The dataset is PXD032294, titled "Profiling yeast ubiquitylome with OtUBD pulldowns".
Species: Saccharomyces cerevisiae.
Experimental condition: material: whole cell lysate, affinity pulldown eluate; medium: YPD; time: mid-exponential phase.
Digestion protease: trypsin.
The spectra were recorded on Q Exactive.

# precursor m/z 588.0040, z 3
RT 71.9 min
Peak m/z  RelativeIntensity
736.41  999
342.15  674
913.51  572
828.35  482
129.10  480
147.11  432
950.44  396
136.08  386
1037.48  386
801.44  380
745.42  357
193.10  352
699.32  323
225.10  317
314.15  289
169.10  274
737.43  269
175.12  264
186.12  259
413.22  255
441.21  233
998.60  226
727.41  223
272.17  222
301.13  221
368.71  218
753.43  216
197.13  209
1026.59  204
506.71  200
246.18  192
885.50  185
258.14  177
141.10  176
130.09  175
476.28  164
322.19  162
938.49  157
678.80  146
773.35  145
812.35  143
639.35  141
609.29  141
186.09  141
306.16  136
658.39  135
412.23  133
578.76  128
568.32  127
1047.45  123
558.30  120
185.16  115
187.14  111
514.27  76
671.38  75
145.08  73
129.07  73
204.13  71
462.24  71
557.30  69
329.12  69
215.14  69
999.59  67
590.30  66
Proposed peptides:
* RLTSSLSPALPAGVHQK (confidence 99%)
Calculated monoisotopic mass: 1760.9897 Da
Precursor mass error: +0.3 ppm
Share of listed intensity explained: 36%
Protein match: Protein DOP1 (DOP1, Q03921)
Residues: 78-94
Protein's organism: Saccharomyces cerevisiae
Residues whose order the peaks leave open: R1-T3, S4-L6, P8-A9, G13-V14, H15-Q16
Assignments:
  129.10 y1-H2O
  130.09 y1-NH3
  147.11 y1
  186.12 b3²⁺
  258.14 y2-NH3
  368.71 y7²⁺
  412.23 y3
  413.22 b8-NH3²⁺
  462.24 int(PAGVH)
  568.32 y5
  590.30 int(PAGVHQ)
  639.35 y6
  658.39 b6
  727.41 b7-H2O
  736.41 y7
  745.42 b7
  913.51 b9
  998.60 a10
  1026.59 b10